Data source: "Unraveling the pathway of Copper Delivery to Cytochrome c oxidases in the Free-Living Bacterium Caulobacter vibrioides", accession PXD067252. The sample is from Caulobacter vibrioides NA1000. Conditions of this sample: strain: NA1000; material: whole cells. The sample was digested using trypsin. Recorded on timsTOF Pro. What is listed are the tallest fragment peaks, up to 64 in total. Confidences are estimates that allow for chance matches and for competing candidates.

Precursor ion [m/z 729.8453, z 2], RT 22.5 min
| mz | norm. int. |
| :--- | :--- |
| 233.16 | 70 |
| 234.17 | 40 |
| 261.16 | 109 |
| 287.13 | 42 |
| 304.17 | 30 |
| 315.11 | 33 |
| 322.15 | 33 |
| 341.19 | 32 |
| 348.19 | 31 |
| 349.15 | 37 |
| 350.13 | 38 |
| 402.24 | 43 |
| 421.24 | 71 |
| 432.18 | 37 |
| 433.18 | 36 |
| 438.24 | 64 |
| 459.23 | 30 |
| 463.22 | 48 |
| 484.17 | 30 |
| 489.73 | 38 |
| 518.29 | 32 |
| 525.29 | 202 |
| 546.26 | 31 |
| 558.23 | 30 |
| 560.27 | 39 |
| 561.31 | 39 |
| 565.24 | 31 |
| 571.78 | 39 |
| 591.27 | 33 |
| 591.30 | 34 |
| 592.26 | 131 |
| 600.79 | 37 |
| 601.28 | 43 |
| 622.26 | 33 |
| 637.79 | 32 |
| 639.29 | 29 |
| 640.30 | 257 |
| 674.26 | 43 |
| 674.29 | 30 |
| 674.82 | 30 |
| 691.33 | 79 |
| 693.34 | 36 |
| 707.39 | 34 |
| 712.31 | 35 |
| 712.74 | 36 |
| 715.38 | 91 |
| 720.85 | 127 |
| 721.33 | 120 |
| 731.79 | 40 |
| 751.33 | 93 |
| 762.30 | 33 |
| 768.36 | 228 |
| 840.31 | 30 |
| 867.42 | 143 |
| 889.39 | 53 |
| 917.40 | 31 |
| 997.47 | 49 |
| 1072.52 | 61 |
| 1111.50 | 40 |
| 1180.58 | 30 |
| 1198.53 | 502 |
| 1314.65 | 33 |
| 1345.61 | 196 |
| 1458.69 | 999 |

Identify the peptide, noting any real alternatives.
LFSDEVQDSPHGK
Match confidence: 99%
Also possible: none close

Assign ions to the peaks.
233.16 -> a2+, 261.16 -> b2+, 341.19 -> y3+, 348.19 -> b3+, 350.13 -> int(FSD), 438.24 -> y4+, 463.22 -> b4+, 489.73 -> y9-H2O++, 591.27 -> y11-NH3++, 592.26 -> b5+, 640.30 -> y6+, 691.33 -> b6+, 720.85 -> p-H2O++, 721.33 -> p-NH3++, 751.33 -> y7-NH3+, 768.36 -> y7+, 867.42 -> y8+, 917.40 -> b8-NH3+, 1111.50 -> y10+, 1198.53 -> y11+, 1345.61 -> y12+, 1458.69 -> p+

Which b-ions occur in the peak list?
b2, b3, b4, b5 and b6.

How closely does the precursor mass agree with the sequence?
Theoretical m/z = 729.8466, thus error = -1.8 ppm.

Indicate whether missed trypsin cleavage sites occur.
No, none.